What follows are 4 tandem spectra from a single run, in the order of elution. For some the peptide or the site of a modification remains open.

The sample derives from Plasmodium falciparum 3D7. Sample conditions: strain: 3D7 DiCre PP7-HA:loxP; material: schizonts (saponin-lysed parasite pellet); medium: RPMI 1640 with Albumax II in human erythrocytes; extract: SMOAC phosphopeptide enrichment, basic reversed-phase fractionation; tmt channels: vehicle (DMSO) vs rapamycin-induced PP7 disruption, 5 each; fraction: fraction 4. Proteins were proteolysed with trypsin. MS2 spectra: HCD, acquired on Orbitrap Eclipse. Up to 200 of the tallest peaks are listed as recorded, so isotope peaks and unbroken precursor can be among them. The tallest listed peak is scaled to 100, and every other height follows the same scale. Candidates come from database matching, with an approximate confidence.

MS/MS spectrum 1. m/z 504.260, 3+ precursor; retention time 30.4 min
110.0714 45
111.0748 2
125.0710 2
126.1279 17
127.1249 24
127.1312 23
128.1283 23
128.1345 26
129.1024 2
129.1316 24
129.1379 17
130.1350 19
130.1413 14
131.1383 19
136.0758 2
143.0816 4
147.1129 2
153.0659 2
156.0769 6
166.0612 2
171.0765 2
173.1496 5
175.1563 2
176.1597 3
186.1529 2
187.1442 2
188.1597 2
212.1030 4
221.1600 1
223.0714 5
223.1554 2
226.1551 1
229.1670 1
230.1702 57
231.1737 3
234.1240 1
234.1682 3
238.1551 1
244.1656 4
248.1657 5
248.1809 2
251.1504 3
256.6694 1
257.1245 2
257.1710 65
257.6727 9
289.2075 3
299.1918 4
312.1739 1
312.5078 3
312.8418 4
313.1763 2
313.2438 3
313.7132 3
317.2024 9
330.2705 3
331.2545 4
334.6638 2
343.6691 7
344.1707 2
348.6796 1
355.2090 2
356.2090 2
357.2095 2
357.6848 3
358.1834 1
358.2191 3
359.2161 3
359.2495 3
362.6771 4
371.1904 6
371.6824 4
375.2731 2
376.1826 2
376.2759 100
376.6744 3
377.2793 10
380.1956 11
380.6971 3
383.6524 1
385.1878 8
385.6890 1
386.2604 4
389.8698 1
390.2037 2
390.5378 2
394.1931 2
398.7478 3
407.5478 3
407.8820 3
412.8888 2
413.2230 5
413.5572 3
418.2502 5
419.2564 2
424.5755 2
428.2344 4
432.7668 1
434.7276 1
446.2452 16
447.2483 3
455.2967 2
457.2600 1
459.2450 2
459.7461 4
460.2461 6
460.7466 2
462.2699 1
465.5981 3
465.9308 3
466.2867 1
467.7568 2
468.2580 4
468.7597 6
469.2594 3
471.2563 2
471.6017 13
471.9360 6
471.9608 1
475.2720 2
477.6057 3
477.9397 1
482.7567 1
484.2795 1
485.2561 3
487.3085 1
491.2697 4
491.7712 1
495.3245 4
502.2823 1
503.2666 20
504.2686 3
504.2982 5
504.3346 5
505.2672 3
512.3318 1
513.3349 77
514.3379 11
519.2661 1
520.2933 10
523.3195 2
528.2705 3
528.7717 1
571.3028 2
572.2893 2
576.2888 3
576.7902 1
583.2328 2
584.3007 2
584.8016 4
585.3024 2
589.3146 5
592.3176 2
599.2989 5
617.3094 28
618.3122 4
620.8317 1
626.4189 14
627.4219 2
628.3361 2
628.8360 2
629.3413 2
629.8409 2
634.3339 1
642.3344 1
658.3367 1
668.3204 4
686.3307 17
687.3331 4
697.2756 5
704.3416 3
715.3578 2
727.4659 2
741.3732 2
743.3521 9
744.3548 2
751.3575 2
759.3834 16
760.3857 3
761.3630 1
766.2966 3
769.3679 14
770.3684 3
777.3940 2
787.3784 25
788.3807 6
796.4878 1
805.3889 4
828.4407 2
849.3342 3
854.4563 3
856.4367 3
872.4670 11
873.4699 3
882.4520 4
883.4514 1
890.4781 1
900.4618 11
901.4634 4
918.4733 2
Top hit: (tmt)-SEGNS(ph)TLHK(tmt) - favoured or (tmt)-SEGNST(ph)LHK(tmt) - outside chance or (tmt)-S(ph)EGNSTLHK(tmt) - outside chance
Same sequence; the site is what is uncertain.
Source protein: Metacaspase-2 (MCA2, Q8IL84)
Position in protein: 461-469
Identified fragments (first sequence): [(110.0714, "imm. H"), (111.0748, "imm. H isotope"), (126.1279, "tag reporter"), (127.1249, "tag reporter"), (127.1312, "tag reporter"), (128.1283, "tag reporter"), (128.1345, "tag reporter"), (129.1316, "tag reporter"), (129.1379, "tag reporter"), (130.1350, "tag reporter"), (130.1413, "tag reporter"), (131.1383, "tag reporter"), (223.1554, "internal-LH-CO"), (230.1702, "tag ion"), (231.1737, "tag ion isotope"), (251.1504, "internal-LH"), (257.1710, "y(2) 2+"), (257.6727, "y(2) 2+ isotope"), (289.2075, "a(1)"), (313.7132, "y(3) 2+"), (317.2024, "b(1)"), (359.2495, "y(1)-NH3"), (376.2759, "y(1)"), (377.2793, "y(1) isotope"), (398.7478, "y(5)-H3PO4 2+"), (418.2502, "a(2)"), (419.2564, "a(2) isotope"), (428.2344, "b(2)-H2O"), (446.2452, "b(2)"), (447.2483, "b(2) isotope"), (471.6017, "prec-H3PO4 3+"), (471.9360, "prec-H3PO4 3+ isotope"), (475.2720, "a(3)"), (484.2795, "y(7)-H3PO4 2+"), (485.2561, "b(3)-H2O"), (495.3245, "y(2)-H2O"), (513.3349, "y(2)"), (514.3379, "y(2) isotope"), (519.2661, "b(8)-H3PO4 2+"), (589.3146, "a(4)"), (599.2989, "b(4)-H2O"), (617.3094, "b(4)"), (618.3122, "b(4) isotope"), (626.4189, "y(3)"), (627.4219, "y(3) isotope"), (686.3307, "b(5)-H3PO4"), (687.3331, "b(5)-H3PO4 isotope"), (727.4659, "y(4)"), (766.2966, "b(5)-H2O"), (787.3784, "b(6)-H3PO4"), (788.3807, "b(6)-H3PO4 isotope"), (796.4878, "y(5)-H3PO4"), (900.4618, "b(7)-H3PO4"), (901.4634, "b(7)-H3PO4 isotope")]

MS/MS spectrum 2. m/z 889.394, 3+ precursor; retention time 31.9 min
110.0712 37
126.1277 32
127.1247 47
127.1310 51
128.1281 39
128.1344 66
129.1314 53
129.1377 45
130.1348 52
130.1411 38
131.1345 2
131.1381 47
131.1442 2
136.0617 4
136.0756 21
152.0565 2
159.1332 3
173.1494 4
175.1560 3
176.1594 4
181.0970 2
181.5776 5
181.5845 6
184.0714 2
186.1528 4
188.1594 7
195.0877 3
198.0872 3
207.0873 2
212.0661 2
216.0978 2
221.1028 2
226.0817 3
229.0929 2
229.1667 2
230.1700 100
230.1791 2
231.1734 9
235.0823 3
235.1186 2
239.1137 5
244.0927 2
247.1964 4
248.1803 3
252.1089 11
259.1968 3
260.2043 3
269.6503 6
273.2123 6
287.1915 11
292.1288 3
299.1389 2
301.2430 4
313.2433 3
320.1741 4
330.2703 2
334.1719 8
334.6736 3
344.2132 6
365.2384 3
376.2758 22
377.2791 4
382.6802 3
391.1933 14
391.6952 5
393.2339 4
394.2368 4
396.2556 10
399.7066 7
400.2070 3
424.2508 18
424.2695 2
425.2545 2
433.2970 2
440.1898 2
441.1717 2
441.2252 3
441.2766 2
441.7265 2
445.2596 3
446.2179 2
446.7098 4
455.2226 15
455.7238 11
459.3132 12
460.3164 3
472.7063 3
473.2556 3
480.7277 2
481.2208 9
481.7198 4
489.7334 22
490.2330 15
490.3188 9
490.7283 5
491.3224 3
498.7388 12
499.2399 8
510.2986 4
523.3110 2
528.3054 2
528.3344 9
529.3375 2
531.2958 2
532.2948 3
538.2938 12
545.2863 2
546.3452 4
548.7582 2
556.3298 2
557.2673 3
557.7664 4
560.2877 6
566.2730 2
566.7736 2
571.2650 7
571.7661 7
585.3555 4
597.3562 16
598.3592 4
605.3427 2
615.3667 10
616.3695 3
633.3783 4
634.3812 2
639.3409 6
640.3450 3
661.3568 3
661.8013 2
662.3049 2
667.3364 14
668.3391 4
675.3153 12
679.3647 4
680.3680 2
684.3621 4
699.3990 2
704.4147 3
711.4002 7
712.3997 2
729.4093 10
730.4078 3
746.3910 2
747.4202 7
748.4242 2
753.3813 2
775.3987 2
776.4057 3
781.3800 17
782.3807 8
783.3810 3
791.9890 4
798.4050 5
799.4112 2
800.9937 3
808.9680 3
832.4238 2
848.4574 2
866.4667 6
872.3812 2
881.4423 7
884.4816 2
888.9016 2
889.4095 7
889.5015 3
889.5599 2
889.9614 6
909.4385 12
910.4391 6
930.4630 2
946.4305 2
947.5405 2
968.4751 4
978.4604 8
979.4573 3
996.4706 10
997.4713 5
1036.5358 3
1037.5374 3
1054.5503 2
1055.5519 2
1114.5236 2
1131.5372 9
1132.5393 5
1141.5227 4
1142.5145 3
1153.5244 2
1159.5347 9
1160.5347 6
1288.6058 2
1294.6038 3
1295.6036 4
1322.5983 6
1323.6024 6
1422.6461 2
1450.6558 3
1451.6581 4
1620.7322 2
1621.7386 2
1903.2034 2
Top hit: (tmt)-GHNENQSYYQSTHNS(ph)SM(ox)K(tmt) - uncertain or (tmt)-GHNENQSYYQSTHNSS(ph)M(ox)K(tmt) - outside chance or (tmt)-GHNENQSYYQS(ph)THNSSM(ox)K(tmt) - outside chance or (tmt)-GHNENQSYYQST(ph)HNSSM(ox)K(tmt) - outside chance
Same sequence; the site is what is uncertain.
Source protein: Uncharacterized protein (PF3D7_1132400, Q8II41)
Position in protein: 729-746
Identified fragments (first sequence): [(110.0712, "imm. H"), (126.1277, "tag reporter"), (127.1247, "tag reporter"), (127.1310, "tag reporter"), (128.1281, "tag reporter"), (128.1344, "tag reporter"), (129.1314, "tag reporter"), (129.1377, "tag reporter"), (130.1348, "tag reporter"), (130.1411, "tag reporter"), (131.1345, "tag reporter"), (131.1381, "tag reporter"), (131.1442, "tag reporter"), (136.0756, "imm. Y"), (198.0872, "internal-QS-H2O"), (216.0978, "internal-QS"), (221.1028, "internal-TH-H2O"), (226.0817, "internal-NE-H2O"), (230.1700, "tag ion"), (231.1734, "tag ion isotope"), (239.1137, "internal-TH"), (244.0927, "internal-NE"), (252.1089, "internal-HN"), (259.1968, "a(1)"), (269.6503, "b(3) 2+"), (287.1915, "b(1)"), (292.1288, "internal-YQ"), (334.1719, "b(4) 2+"), (334.6736, "b(4) 2+ isotope"), (376.2758, "y(1)"), (377.2791, "y(1) isotope"), (382.6802, "b(5)-NH3 2+"), (391.1933, "b(5) 2+"), (391.6952, "b(5) 2+ isotope"), (396.2556, "a(2)"), (424.2508, "b(2)"), (425.2545, "b(2) isotope"), (440.1898, "internal-STHN"), (446.2179, "b(6)-H2O 2+"), (446.7098, "b(6)-NH3 2+"), (455.2226, "b(6) 2+"), (455.7238, "b(6) 2+ isotope"), (459.3132, "y(2)-CH4SO"), (460.3164, "y(2)-CH4SO isotope"), (489.7334, "b(7)-H2O 2+"), (490.2330, "b(7)-H2O 2+ isotope"), (498.7388, "b(7) 2+"), (499.2399, "b(7) 2+ isotope"), (510.2986, "a(3)"), (523.3110, "y(2)"), (538.2938, "b(3)"), (546.3452, "y(3)-CH4SO"), (571.2650, "b(8)-H2O 2+"), (571.7661, "b(8)-H2O 2+ isotope"), (639.3409, "a(4)"), (640.3450, "a(4) isotope"), (661.8013, "b(9) 2+"), (662.3049, "b(9) 2+ isotope"), (667.3364, "b(4)"), (668.3391, "b(4) isotope"), (679.3647, "y(4)-H3PO4"), (680.3680, "y(4)-H3PO4 isotope"), (753.3813, "a(5)"), (781.3800, "b(5)"), (782.3807, "b(5) isotope"), (783.3810, "b(5) 2nd isotope"), (881.4423, "a(6)"), (909.4385, "b(6)"), (910.4391, "b(6) isotope"), (930.4630, "y(6)-H3PO4"), (968.4751, "a(7)"), (978.4604, "b(7)-H2O"), (979.4573, "b(7)-H2O isotope"), (996.4706, "b(7)"), (997.4713, "b(7) isotope"), (1131.5372, "a(8)"), (1132.5393, "a(8) isotope"), (1141.5227, "b(8)-H2O"), (1159.5347, "b(8)"), (1160.5347, "b(8) isotope"), (1294.6038, "a(9)"), (1295.6036, "a(9) isotope"), (1322.5983, "b(9)"), (1323.6024, "b(9) isotope"), (1450.6558, "b(10)"), (1451.6581, "b(10) isotope"), (1620.7322, "b(12)-H2O"), (1621.7386, "b(12)-H2O isotope")]

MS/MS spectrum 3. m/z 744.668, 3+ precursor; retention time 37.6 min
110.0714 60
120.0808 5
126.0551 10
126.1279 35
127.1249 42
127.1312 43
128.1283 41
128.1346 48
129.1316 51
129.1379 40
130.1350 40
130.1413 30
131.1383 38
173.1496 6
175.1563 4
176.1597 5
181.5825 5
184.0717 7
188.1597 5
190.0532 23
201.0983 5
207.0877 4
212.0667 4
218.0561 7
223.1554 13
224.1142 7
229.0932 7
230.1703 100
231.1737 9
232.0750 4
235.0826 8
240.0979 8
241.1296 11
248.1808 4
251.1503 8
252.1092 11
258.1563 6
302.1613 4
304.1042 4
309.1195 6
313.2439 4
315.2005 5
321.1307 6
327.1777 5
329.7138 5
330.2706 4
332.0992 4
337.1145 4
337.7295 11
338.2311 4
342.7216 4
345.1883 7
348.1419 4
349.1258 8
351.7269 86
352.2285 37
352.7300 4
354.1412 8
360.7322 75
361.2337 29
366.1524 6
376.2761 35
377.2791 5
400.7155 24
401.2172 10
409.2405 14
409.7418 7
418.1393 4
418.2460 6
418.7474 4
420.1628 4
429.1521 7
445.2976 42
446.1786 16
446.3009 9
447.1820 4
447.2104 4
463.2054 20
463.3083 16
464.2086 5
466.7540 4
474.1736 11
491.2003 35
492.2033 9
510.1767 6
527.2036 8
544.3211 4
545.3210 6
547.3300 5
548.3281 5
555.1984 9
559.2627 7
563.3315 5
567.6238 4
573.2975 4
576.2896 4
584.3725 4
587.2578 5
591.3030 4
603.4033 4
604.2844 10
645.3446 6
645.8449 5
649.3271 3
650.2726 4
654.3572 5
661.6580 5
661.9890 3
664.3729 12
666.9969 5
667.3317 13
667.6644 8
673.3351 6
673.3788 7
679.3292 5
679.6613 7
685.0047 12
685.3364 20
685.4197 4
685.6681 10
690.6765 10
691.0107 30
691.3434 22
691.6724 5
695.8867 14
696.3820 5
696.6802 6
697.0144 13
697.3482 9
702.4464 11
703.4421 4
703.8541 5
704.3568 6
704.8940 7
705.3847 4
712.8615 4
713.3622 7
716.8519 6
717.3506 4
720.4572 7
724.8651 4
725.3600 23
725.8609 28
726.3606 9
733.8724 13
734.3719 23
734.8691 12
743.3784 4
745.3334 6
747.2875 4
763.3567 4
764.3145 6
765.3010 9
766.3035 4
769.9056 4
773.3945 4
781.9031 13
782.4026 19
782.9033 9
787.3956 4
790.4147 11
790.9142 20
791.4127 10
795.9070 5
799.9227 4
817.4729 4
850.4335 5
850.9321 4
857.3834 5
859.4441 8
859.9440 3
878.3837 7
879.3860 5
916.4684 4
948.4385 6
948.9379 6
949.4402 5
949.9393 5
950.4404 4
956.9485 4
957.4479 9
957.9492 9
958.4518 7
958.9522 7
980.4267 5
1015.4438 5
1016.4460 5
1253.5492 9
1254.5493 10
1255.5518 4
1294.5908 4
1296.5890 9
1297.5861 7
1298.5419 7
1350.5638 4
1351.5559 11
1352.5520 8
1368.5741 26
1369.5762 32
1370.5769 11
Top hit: (ac)-M(ox)NNHIC(cam)AFRDDT(ph)RSK(tmt) - favoured or (ac)-M(ox)NNHIC(cam)AFRDDTRS(ph)K(tmt) - outside chance
Same sequence; the site is what is uncertain.
Source protein: Palmitoyltransferase (PF3D7_1121000, Q8IIF7)
Position in protein: 1-15
Identified fragments (first sequence): [(110.0714, "imm. H"), (120.0808, "imm. F"), (126.1279, "tag reporter"), (127.1249, "tag reporter"), (127.1312, "tag reporter"), (128.1283, "tag reporter"), (128.1346, "tag reporter"), (129.1316, "tag reporter"), (129.1379, "tag reporter"), (130.1350, "tag reporter"), (130.1413, "tag reporter"), (131.1383, "tag reporter"), (190.0532, "b(1)"), (223.1554, "y(2)-H2O 2+"), (230.1703, "tag ion"), (231.1737, "tag ion isotope"), (240.0979, "b(2)-CH4SO"), (351.7269, "y(4)-H3PO4 2+"), (352.2285, "y(4)-H3PO4 2+ isotope"), (352.7300, "y(4)-H3PO4 2+ 2nd isotope"), (354.1412, "b(3)-CH4SO"), (366.1524, "internal-NNH"), (376.2761, "y(1)"), (377.2791, "y(1) isotope"), (400.7155, "y(4) 2+"), (401.2172, "y(4) 2+ isotope"), (409.2405, "y(5)-H3PO4 2+"), (409.7418, "y(5)-H3PO4 2+ isotope"), (418.1393, "b(3)"), (445.2976, "y(2)-H2O"), (446.3009, "y(2)-H2O isotope"), (463.3083, "y(2)"), (466.7540, "y(6)-H3PO4 2+"), (491.2003, "b(4)-CH4SO"), (492.2033, "b(4)-CH4SO isotope"), (527.2036, "a(4)"), (555.1984, "b(4)"), (604.2844, "b(5)-CH4SO"), (650.2726, "b(5)-H2O"), (667.3317, "y(8) 2+"), (702.4464, "y(4)-H3PO4"), (733.8724, "y(10)-H3PO4 2+"), (734.3719, "y(10)-H3PO4 2+ isotope"), (734.8691, "y(10)-H3PO4 2+ 2nd isotope"), (764.3145, "b(6)-CH4SO"), (790.4147, "y(11)-H3PO4 2+"), (790.9142, "y(11)-H3PO4 2+ isotope"), (791.4127, "y(11)-H3PO4 2+ 2nd isotope"), (817.4729, "y(5)-H3PO4"), (1253.5492, "b(10)-CH4SO"), (1254.5493, "b(10)-CH4SO isotope"), (1255.5518, "b(10)-CH4SO 2nd isotope"), (1368.5741, "b(11)-CH4SO"), (1369.5762, "b(11)-CH4SO isotope"), (1370.5769, "b(11)-CH4SO 2nd isotope")]

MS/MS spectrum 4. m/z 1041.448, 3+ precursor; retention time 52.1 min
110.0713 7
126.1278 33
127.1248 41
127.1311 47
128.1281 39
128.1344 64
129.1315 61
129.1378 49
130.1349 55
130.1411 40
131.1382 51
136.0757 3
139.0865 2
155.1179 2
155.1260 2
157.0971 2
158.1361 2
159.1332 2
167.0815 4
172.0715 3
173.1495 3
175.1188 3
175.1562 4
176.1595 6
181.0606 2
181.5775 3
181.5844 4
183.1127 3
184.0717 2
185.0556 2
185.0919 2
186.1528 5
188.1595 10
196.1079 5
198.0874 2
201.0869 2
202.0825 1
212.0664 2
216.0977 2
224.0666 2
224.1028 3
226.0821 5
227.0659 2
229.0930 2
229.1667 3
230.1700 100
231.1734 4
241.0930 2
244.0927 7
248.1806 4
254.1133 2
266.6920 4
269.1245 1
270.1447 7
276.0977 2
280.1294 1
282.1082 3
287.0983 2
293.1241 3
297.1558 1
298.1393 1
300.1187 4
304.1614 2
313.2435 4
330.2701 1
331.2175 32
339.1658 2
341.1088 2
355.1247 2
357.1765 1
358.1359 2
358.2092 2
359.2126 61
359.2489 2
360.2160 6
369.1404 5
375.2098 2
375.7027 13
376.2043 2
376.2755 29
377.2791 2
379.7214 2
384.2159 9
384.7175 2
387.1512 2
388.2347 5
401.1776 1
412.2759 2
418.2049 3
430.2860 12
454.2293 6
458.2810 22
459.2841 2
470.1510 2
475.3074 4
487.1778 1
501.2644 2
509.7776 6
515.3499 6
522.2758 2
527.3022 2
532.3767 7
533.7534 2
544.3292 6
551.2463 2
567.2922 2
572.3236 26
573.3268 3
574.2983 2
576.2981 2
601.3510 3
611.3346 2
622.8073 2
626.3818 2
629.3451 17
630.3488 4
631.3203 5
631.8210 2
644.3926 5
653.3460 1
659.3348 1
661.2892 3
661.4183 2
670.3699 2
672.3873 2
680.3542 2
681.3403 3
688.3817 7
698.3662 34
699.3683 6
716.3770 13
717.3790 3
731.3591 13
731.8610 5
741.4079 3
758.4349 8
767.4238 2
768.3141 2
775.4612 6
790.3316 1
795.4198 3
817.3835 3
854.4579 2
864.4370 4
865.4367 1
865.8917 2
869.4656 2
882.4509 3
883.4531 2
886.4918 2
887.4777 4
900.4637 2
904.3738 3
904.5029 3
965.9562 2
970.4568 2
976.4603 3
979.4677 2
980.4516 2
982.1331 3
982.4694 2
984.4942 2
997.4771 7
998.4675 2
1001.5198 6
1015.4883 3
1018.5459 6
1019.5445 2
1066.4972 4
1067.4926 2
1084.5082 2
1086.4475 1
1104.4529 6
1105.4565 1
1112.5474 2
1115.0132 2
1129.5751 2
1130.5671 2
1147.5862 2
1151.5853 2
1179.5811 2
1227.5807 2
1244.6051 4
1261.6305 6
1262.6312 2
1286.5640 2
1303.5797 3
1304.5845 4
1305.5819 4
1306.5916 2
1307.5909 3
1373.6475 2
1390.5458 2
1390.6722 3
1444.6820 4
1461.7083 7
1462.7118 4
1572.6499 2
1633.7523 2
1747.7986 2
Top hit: (tmt)-EVNGSPS(ph)DS(ph)LNGDAENENENERK(tmt) - favoured or (tmt)-EVNGS(ph)PSDS(ph)LNGDAENENENERK(tmt) - outside chance
Same sequence; the site is what is uncertain.
Source protein: FYVE and coiled-coil domain-containing protein (PF3D7_1460100, Q8IKN0)
Position in protein: 8-30
Identified fragments (first sequence): [(126.1278, "tag reporter"), (127.1248, "tag reporter"), (127.1311, "tag reporter"), (128.1281, "tag reporter"), (128.1344, "tag reporter"), (129.1315, "tag reporter"), (129.1378, "tag reporter"), (130.1349, "tag reporter"), (130.1411, "tag reporter"), (131.1382, "tag reporter"), (157.0971, "internal-SP-CO"), (167.0815, "internal-SP-H2O"), (172.0715, "internal-NG"), (185.0919, "internal-SP"), (201.0869, "internal-AE"), (216.0977, "internal-EN-CO"), (226.0821, "internal-EN-H2O"), (230.1700, "tag ion"), (231.1734, "tag ion isotope"), (244.0927, "internal-EN"), (266.6920, "y(2) 2+"), (287.0983, "internal-NGD"), (358.1359, "internal-NEN"), (359.2126, "b(1)"), (359.2489, "y(1)-NH3"), (360.2160, "b(1) isotope"), (376.2755, "y(1)"), (377.2791, "y(1) isotope"), (379.7214, "y(4)-NH3 2+"), (388.2347, "y(4) 2+"), (430.2860, "a(2)"), (458.2810, "b(2)"), (459.2841, "b(2) isotope"), (487.1778, "internal-ENEN"), (501.2644, "y(6)-NH3 2+"), (509.7776, "y(6) 2+"), (515.3499, "y(2)-NH3"), (532.3767, "y(2)"), (544.3292, "a(3)"), (572.3236, "b(3)"), (573.3268, "b(3) isotope"), (574.2983, "y(7) 2+"), (601.3510, "a(4)"), (611.3346, "b(4)-H2O"), (622.8073, "y(8)-NH3 2+"), (629.3451, "b(4)"), (630.3488, "b(4) isotope"), (631.3203, "y(8) 2+"), (631.8210, "y(8) 2+ isotope"), (644.3926, "y(3)-NH3"), (661.4183, "y(3)"), (688.3817, "a(5)"), (698.3662, "b(5)-H2O"), (699.3683, "b(5)-H2O isotope"), (716.3770, "b(5)"), (717.3790, "b(5) isotope"), (731.3591, "y(10) 2+"), (731.8610, "y(10) 2+ isotope"), (758.4349, "y(4)-NH3"), (775.4612, "y(4)"), (795.4198, "b(6)-H2O"), (817.3835, "y(12) 2+"), (865.8917, "y(13)-NH3 2+"), (882.4509, "b(7)-H3PO4"), (883.4531, "b(7)-H3PO4 isotope"), (886.4918, "y(5)-H2O"), (887.4777, "y(5)-NH3"), (904.5029, "y(5)"), (997.4771, "b(8)-H3PO4"), (1001.5198, "y(6)-NH3"), (1018.5459, "y(6)"), (1019.5445, "y(6) isotope"), (1129.5751, "y(7)-H2O"), (1130.5671, "y(7)-NH3"), (1147.5862, "y(7)"), (1244.6051, "y(8)-NH3"), (1261.6305, "y(8)"), (1262.6312, "y(8) isotope"), (1373.6475, "y(9)-NH3"), (1390.6722, "y(9)"), (1444.6820, "y(10)-NH3"), (1461.7083, "y(10)"), (1462.7118, "y(10) isotope"), (1633.7523, "y(12)"), (1747.7986, "y(13)")]